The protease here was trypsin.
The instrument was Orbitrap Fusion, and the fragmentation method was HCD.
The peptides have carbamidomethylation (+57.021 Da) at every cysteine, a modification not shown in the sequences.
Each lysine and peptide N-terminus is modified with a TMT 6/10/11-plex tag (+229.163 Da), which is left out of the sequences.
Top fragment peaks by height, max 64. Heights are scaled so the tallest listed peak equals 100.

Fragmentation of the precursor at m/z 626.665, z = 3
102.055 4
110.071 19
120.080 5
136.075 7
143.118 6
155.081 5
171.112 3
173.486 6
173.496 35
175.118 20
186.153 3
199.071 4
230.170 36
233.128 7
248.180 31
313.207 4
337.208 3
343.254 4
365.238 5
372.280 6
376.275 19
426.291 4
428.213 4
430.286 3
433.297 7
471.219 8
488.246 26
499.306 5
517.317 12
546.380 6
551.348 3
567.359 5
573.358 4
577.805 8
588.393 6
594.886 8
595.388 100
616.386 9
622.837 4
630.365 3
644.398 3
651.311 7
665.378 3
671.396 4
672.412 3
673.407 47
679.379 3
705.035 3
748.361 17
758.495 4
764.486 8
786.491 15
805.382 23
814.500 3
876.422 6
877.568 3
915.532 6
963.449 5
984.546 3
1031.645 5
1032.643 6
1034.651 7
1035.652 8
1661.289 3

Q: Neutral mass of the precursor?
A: Using (m/z − 1.00728) × 3, the mass is 1876.973 Da.

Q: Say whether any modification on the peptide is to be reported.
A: None to report.

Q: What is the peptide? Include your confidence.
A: LSSVGLESAGPYPTDR
Match confidence: confident

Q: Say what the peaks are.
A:
102.055,immonium E
136.075,immonium Y
175.118,y1
230.170,tag ion
343.254,b1
430.286,b2
471.219,y4-NH3
488.246,y4
499.306,b3-H2O
517.317,b3
588.393,a4
616.386,b4
651.311,y5
673.407,b5
748.361,y6
758.495,a6
786.491,b6
805.382,y7
876.422,y8
915.532,b7
963.449,y9
984.546,b8-H2O

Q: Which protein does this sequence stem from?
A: Laminin subunit alpha-2 (A0A8D1AS40), residues 705 to 720; the same sequence is also encoded elsewhere (other genes: 28).

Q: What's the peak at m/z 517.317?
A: Peak at m/z 517.317, assigned b3: the first 3 residues (LSS), charge 1+.

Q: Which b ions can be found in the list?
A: b1, b2, b3, b4, b5, b6 and b7.